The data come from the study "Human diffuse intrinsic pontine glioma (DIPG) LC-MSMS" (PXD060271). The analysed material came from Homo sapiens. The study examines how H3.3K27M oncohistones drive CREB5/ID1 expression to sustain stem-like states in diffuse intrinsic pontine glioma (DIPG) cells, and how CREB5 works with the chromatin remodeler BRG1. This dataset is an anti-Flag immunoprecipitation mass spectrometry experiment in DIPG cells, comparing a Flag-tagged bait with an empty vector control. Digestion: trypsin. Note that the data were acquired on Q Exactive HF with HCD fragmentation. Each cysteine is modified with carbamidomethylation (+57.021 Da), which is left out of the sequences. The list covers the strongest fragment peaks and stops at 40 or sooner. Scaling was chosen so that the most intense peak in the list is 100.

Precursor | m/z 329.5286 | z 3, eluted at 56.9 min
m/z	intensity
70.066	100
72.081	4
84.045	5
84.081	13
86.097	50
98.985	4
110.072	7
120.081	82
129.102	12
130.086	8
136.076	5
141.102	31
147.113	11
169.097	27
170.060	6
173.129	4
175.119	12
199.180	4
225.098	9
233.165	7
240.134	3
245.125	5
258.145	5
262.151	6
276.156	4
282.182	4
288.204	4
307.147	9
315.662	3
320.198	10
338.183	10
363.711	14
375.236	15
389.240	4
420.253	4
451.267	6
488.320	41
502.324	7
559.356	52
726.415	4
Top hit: FLSHLIEK, 99%
Molecular formula: C47H75N11O12
Monoisotopic mass: 985.5597 Da
Error: +4.4 ppm
Backbone bonds with an ion: 7 of 7
From protein: Activating signal cointegrator 1 complex subunit 3 (ASCC3, Q8N3C0)
Residues: 1783-1790
Residues whose order the peaks leave open: none
Interpreted peaks:
  84.045 imm. E-H2O
  84.081 imm. K-NH3
  86.097 imm. L/I
  110.072 imm. H
  120.081 imm. F
  129.102 y1-H2O
  130.086 y1-NH3
  147.113 y1
  233.165 a2
  258.145 y2-H2O
  276.156 y2
  320.198 y5++
  338.183 internal-LSH
  363.711 y6++
  389.240 y3
  420.253 y7++
  451.267 internal-LSHL
  502.324 y4
  726.415 y6